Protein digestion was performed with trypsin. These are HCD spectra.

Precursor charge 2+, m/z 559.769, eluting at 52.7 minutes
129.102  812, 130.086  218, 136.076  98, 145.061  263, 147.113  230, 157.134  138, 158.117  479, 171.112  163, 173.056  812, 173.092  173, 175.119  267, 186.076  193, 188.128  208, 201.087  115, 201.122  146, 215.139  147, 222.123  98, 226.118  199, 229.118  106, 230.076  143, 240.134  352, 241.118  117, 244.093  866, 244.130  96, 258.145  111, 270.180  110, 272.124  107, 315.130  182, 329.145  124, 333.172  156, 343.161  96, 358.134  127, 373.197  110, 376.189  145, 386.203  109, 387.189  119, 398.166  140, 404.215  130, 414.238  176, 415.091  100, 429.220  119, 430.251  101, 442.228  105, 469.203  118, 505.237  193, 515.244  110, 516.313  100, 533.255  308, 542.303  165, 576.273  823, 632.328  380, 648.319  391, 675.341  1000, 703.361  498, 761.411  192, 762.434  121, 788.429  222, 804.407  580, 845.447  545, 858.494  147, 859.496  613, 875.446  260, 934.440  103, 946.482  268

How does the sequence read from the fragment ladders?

The 2+ precursor at m/z 559.769 corresponds to a neutral mass of 1117.523 Da.

With water plus a proton (19.018) as the starting point, the y ladder from the C-terminus reads:
y1 147.113: +128.095 = K
y3 404.215: +257.102 = possibly A + W, or C(+57.02) + P, or E + Q
y4 533.255: +129.040 = E
y5 632.328: +99.073 = V
y6 703.361: +71.033 = A
y7 804.407: +101.046 = T
y8 875.446: +71.039 = A
y9 946.482: +71.036 = A
Intact peptide (MH+) less the final y ion: 172.05 = possibly D + G

b series read N-terminus first; origin at a proton (1.007):
b ion 173.056: +172.049 = possibly D + G
b ion 244.093: +71.037 = A
b ion 315.130: +71.037 = A

Reading, N- to C-terminus: <gap 172.049>AATAVE<gap 257.102>K (unresolved stretches are given as masses).

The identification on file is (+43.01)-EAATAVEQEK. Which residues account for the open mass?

(+43.01)-E weighs 172.048, for the gap of 172.049.
QE weighs 257.101, for the gap of 257.102.
The peptide's calculated mass is 1117.525 Da.

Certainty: confident
Fragment matches: y1 = 147.113, y3 = 404.215, y4 = 533.255, y5 = 632.328, y6 = 703.361, y7 = 804.407, y8 = 875.446, y9 = 946.482, b1 = 173.056, b2 = 244.093, b3 = 315.130, y1-H2O = 129.102, y1-NH3 = 130.086, y2-H2O = 258.145, y3-H2O = 386.203, y3-NH3 = 387.189, y4-H2O = 515.244, y8-H2O²⁺ = 429.220, b4-H2O = 398.166, b5-H2O = 469.203, a1 = 145.061, int(AAT-H2O) = 226.118, int(AAT) = 244.130